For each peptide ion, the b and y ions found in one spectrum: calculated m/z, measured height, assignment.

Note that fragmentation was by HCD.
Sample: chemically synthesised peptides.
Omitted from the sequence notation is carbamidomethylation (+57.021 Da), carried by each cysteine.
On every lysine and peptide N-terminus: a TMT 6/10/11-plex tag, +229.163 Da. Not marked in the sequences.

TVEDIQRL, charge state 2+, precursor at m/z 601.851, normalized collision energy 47
```
132.102=40 = y1
288.203=70 = y2
331.218=240 = b1
416.262=450 = y3
430.286=170 = b2
529.346=270 = y4
536.303=20 = b7(2+)
559.329=180 = b3
644.373=60 = y5
674.356=999 = b4
773.415=20 = y6
787.440=70 = b5
872.484=30 = y7
```

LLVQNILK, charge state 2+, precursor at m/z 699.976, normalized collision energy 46
```
343.254=999 = b1
376.276=400 = y1
456.338=739 = b2
489.360=260 = y2
555.407=290 = b3
602.444=80 = y3
683.465=190 = b4
716.487=70 = y4
797.508=190 = b5
844.545=40 = y5
910.592=30 = b6
943.614=30 = y6
1056.698=10 = y7
```

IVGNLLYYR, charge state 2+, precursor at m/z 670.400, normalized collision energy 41
```
175.119=999 = y1
338.182=130 = y2
343.254=699 = b1
442.323=220 = b2
499.344=150 = b3
501.246=150 = y3
613.387=999 = b4
726.471=939 = b5
839.555=440 = b6
841.457=60 = y6
898.478=310 = y7
997.547=500 = y8
1002.619=90 = b7
```

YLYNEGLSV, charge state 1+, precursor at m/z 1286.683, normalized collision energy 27
```
393.234=390 = b1
504.266=10 = y5
506.318=619 = b2
618.309=20 = y6
669.381=659 = b3
781.373=30 = y7
783.424=450 = b4
894.457=40 = y8
912.466=829 = b5
969.488=480 = b6
1082.572=999 = b7
1169.604=500 = b8
```

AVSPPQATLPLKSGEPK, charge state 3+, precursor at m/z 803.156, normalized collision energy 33
```
301.207=755 = b1
376.276=97 = y1
400.276=695 = b2
473.328=987 = y2
487.308=999 = b3
552.345=85 = y6(2+)
584.361=73 = b4
602.371=37 = y3
608.887=24 = y7(2+)
657.413=658 = y8(2+)
659.393=158 = y4
713.955=110 = y9(2+)
746.425=329 = y5
764.479=61 = y10(2+)
799.998=73 = y11(2+)
809.472=158 = b6
831.521=61 = b12(2+)
864.027=49 = y12(2+)
875.037=24 = b13(2+)
880.509=134 = b7
903.548=37 = b14(2+)
912.553=146 = y13(2+)
961.080=317 = y14(2+)
968.069=85 = b15(2+)
981.557=195 = b8
1004.596=85 = y15(2+)
1054.130=24 = y16(2+)
1094.641=134 = b9
1103.682=122 = y6
1216.767=49 = y7
1304.778=24 = b11
1313.819=524 = y8
1426.903=61 = y9
1527.951=49 = y10
1598.988=24 = y11
1824.099=37 = y13
```

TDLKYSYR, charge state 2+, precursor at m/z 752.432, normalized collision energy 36
```
175.119=809 = y1
331.218=220 = b1
338.182=70 = y2
425.214=130 = y3
446.245=819 = b2
458.797=80 = b4(2+)
529.813=999 = y6(2+)
540.329=120 = b5(2+)
559.329=170 = b3
583.845=230 = b6(2+)
587.327=90 = y7(2+)
588.278=100 = y4
665.376=250 = b7(2+)
916.587=140 = b4
945.536=110 = y5
1058.620=699 = y6
1079.650=70 = b5
1166.682=110 = b6
1173.646=250 = y7
```

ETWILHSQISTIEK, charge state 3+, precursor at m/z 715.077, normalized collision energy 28
```
376.276=285 = y1
505.318=714 = y2
548.803=428 = b7(2+)
612.832=999 = b8(2+)
618.402=285 = y3
636.361=285 = y9(2+)
669.374=856 = b9(2+)
712.890=285 = b10(2+)
719.450=285 = y4
759.424=285 = b4
763.414=143 = b11(2+)
806.482=999 = y5
872.508=571 = b5
919.566=428 = y6
1047.625=143 = y7
1134.657=285 = y8
```

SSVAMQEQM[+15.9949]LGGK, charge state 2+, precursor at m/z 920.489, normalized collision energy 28
```
376.276=333 = y1
433.297=333 = y2
490.319=999 = y3
503.303=666 = b3
574.340=999 = b4
603.403=333 = y4
705.380=666 = b5
833.439=333 = b6
878.497=333 = y6
962.481=666 = b7
```

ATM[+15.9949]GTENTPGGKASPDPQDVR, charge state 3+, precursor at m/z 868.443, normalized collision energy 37
```
175.119=180 = y1
274.187=829 = y2
301.207=120 = b1
389.214=20 = y3
402.255=90 = b2
549.290=10 = b3
606.312=10 = b4
614.326=999 = y5
707.360=10 = b5
776.918=50 = y13(2+)
826.405=30 = y7
836.402=20 = b6
913.437=20 = y8
950.445=20 = b7
984.474=20 = y9
995.501=20 = b16(2+)
1051.493=10 = b8
1398.754=10 = y11
1552.828=20 = y13
```

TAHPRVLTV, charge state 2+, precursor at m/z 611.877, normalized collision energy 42
```
110.071=209 = imm. H
118.086=15 = y1
219.134=119 = y2
331.218=328 = b1
396.738=373 = b5(2+)
402.255=522 = b2
446.272=75 = b6(2+)
446.772=45 = y8(2+)
502.814=119 = b7(2+)
539.314=999 = b3
553.338=60 = b8(2+)
587.388=60 = y5
636.367=45 = b4
684.440=447 = y6
821.499=134 = y7
892.536=179 = y8
```

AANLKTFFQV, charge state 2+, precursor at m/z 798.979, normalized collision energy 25
```
246.145=40 = y2
301.207=100 = b1
372.244=80 = b2
393.213=40 = y3
478.818=130 = b5(2+)
486.287=50 = b3
529.342=110 = b6(2+)
599.371=60 = b4
602.876=370 = b7(2+)
676.411=589 = b8(2+)
740.440=999 = b9(2+)
956.629=30 = b5
1111.671=20 = y7
1204.745=30 = b7
1225.714=30 = y8
1296.751=40 = y9
1351.814=30 = b8
```

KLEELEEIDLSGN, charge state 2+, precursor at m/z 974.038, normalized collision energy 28
```
133.061=20 = y1
190.082=20 = y2
277.114=50 = y3
390.198=30 = y4
505.225=30 = y5
587.428=20 = b1
600.866=60 = b6(2+)
618.309=10 = y6
665.387=230 = b7(2+)
721.929=210 = b8(2+)
779.442=999 = b9(2+)
829.555=20 = b3
835.984=430 = b10(2+)
879.500=270 = b11(2+)
908.011=90 = b12(2+)
958.597=30 = b4
1071.681=20 = b5
1200.724=30 = b6
1329.767=40 = b7
1442.851=30 = b8
1557.878=20 = b9
```

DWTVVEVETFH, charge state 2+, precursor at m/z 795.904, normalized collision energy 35
```
156.077=999 = y1
303.145=240 = y2
345.197=100 = b1
404.193=110 = y3
480.245=120 = y8(2+)
531.276=70 = b2
533.235=40 = y4
632.324=190 = b3
731.393=340 = b4
761.346=30 = y6
830.461=310 = b5
959.504=509 = b6
1058.572=210 = b7
1187.615=190 = b8
```